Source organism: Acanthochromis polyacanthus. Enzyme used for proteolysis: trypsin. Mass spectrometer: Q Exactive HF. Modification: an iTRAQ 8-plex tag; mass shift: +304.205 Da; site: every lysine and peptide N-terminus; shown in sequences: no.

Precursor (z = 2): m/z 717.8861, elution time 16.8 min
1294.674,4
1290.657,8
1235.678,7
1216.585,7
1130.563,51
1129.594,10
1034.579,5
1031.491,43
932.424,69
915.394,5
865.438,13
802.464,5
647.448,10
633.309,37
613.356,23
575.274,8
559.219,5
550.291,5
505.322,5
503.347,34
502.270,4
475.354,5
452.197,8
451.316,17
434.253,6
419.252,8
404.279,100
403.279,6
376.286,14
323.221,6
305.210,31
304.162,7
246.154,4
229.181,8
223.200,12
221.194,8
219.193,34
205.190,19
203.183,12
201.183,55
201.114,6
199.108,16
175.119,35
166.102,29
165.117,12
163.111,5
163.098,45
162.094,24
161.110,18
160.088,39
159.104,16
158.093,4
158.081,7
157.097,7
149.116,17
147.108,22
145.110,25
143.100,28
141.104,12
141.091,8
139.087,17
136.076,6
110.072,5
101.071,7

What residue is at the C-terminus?
Residue: arginine (R).

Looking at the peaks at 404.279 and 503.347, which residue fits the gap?
The gap amounts to 99.068; the matching residue is valine (V) at residue mass 99.068.

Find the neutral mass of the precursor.
1433.758 Da, found by subtracting 1.00728 from the m/z and multiplying the difference by 2.

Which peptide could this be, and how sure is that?
VVPSDMQQAR (confidence 0.99)

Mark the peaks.
175.119 y1 | 246.154 y2 | 502.270 y4 | 633.309 y5 | 932.424 y8 | 1031.491 y9 | 404.279 b1 | 503.347 b2 | 802.464 b5 | 158.093 y1-NH3 | 915.394 y8-NH3 | 376.286 a1 | 475.354 a2 | 559.219 internal-PSDMQ | 101.071 immonium Q | 305.210 tag ion

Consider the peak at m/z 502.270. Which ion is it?
The signal at m/z 502.270 is annotated y4: the last 4 residues (QQAR), charge 1+.